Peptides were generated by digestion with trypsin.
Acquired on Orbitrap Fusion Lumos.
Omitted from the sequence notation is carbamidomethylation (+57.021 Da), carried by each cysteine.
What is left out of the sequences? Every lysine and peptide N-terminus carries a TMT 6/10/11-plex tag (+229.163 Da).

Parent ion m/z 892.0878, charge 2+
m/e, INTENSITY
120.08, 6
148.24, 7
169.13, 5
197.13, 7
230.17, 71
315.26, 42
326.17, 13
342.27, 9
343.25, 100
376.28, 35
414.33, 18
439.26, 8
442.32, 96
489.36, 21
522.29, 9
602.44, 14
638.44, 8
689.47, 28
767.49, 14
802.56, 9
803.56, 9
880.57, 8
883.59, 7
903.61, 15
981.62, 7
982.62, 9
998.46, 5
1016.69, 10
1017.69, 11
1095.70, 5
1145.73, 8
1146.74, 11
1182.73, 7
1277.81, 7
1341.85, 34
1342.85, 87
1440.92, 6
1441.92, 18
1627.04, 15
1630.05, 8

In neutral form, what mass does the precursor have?
M = (m/z − 1.00728) × 2 = 1782.161 Da.

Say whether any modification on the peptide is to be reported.
No, none to report.

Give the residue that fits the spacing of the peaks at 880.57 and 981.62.
Gap 101.05: threonine (T), residue mass 101.05.

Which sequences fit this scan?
{"IVPVEITISLLK": 0.99}

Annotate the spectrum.
169.13	VP-CO internal
197.13	VP internal
230.17	tag ion
315.26	a1
326.17	PVE internal
343.25	b1
376.28	y1
414.33	a2
439.26	PVEI internal
442.32	b2
489.36	y2
602.44	y3
638.44	b4
689.47	y4
767.49	b5
802.56	y5
803.56	y5 13C
880.57	b6
903.61	y6
981.62	b7
982.62	b7 13C
1016.69	y7
1017.69	y7 13C
1145.73	y8
1146.74	y8 13C
1341.85	y10
1440.92	y11

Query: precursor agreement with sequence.
We calculate m/z 892.0891, so the error is -1.4 ppm.

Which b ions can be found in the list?
b1, b2, b4, b5, b6 and b7.

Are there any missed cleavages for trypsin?
Zero.